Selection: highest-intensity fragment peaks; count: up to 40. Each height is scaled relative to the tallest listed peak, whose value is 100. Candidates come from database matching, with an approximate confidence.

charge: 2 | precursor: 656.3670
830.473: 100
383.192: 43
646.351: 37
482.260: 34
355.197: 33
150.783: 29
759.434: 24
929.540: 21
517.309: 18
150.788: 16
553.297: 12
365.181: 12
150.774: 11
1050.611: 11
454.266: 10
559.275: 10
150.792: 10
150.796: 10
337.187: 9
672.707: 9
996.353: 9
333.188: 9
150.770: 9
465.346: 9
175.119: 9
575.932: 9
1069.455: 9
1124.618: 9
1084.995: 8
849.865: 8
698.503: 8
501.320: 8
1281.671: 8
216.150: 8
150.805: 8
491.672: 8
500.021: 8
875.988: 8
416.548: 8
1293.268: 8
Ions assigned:
| m/z | ion |
|---|---|
| 175.119 | y1 +R |
| 333.188 | y3 +AS |
| 517.309 | y5 +AL |
| 646.351 | y6 +E |
| 759.434 | y7 +L |
| 830.473 | y8 +A |
| 929.540 | y9 +V |
| 383.192 | b4 |
| 482.260 | b5 +V |
| 553.297 | b6 +A |
| 365.181 | b4-18 |
| 355.197 | a4 |
| 454.266 | a5 |
Candidate sequences:
- [Gln->pyro-Glu]-QASLVALEALASR | 99%
Molecular formula: C57H98N16O19; Bonds covered: 7 of 12; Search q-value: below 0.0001; Protein match: TATA-binding protein interacting (TIP20) domain-containing protein (CHLRE_03g177053v5, A0A2K3DXH4); Position in protein: 743-755

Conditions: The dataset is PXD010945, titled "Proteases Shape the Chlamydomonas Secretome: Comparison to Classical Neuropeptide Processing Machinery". The origin of the sample is Chlamydomonas reinhardtii. Sample details: material: soluble secretome of mating gametes; extract: SDS-PAGE gel slice, tryptic digest. Digestion of the proteins employed trypsin. Run on Orbitrap Fusion.